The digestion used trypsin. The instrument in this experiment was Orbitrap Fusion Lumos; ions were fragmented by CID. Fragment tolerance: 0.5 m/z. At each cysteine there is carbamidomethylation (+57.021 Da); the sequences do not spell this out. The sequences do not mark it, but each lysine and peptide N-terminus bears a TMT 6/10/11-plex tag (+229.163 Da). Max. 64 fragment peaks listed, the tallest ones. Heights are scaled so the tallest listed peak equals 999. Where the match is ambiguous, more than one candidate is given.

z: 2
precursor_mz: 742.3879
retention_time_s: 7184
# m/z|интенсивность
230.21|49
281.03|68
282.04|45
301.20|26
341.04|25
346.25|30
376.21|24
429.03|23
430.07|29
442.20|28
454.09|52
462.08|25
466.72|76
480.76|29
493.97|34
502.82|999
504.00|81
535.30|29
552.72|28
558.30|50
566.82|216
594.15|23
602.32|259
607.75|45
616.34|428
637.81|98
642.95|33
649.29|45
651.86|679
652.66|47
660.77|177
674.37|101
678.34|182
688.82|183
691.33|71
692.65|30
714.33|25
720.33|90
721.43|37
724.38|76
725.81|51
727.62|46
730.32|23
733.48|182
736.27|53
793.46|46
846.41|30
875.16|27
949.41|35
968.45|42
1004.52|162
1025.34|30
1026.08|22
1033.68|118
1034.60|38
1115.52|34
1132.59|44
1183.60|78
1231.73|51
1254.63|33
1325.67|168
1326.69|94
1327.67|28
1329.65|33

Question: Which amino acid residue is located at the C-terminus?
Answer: Tyrosine (Y)

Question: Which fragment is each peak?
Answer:
| m/z | ion |
|---|---|
| 502.82 | b7^2 |
| 651.86 | b10^2 |
| 616.34 | b9^2 |
| 566.82 | b8^2 |
| 733.48 | precursor-18^2 |
| 678.34 | y6-18 |
| 1004.52 | b7 |
| 674.37 | b4-17 |
| 1183.60 | y10 |
| 691.33 | b4 |
| 1231.73 | b9 |
| 793.46 | y7 |
| 1132.59 | b8 |
| 949.41 | y8 |
| 1115.52 | b8-17 |
| 535.30 | b3 |
| 301.20 | b1 |

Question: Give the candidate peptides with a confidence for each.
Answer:
  ASFRPTDQVAY (confident)

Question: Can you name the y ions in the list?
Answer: y7, y8 and y10.

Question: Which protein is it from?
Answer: RCG20363, isoform CRA_a (Mtarc1, A6JGP5), residues 200 to 210; it is shared, with other genes numbering 1.

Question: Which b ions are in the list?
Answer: b1, b3, b4, b7, b8, b9 and b10.

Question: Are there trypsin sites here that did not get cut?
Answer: None were missed.